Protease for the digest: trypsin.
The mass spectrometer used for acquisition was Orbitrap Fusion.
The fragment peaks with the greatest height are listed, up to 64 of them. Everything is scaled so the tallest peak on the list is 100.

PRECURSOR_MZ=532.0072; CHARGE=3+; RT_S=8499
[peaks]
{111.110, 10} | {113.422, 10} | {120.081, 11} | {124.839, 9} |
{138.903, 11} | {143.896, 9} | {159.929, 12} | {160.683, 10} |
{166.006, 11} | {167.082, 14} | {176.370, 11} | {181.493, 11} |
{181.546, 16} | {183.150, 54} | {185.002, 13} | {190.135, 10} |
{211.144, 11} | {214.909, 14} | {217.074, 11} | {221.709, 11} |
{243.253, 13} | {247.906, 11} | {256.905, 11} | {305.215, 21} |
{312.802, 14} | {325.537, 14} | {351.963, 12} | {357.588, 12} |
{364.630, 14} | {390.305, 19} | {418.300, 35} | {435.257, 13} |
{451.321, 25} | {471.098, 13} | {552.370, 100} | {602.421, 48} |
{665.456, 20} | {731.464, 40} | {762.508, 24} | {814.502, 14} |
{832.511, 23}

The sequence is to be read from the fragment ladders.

Taking the precursor at m/z 532.0072 with its charge of 3+, we get a neutral mass of 1593.000 Da.

Stepping through the y ions from the C-terminus, beginning from water plus a proton (19.018):
y1 451.321: +432.303 = K(+304.21)
y2 552.370: +101.049 = T
y3 665.456: +113.086 = L/I
y4 762.508: +97.052 = P
MH+ exceeds the last y ion by 831.50, corresponding to a gap, not read here

From the N-terminus, the b series, with one proton (1.007) as its origin:
b1 418.300: +417.293 = L/I with the terminal +304.21
b3 602.421: +184.121 = a gap, perhaps A + L/I
b4 731.464: +129.043 = E
b5 832.511: +101.047 = T

Result: [+304.2071]-L[gap 184.121]ETPLTK[+304.2071], incomplete where a mass is shown. Leu and Ile weigh the same, so both are written L.

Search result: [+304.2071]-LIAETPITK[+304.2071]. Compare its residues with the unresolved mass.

IA weighs 184.121, for the gap of 184.121.
Total: 1593.000 Da calculated, 1593.000 Da from the precursor.

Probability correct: 0.99
Peaks accounted for: internal-PI-CO (183.150), internal-PI (211.144), tag ion (305.215), a1 (390.305), b1 (418.300), y1 (451.321), y2 (552.370), b3 (602.421), y3 (665.456), b4 (731.464), y4 (762.508), b5-H2O (814.502), b5 (832.511)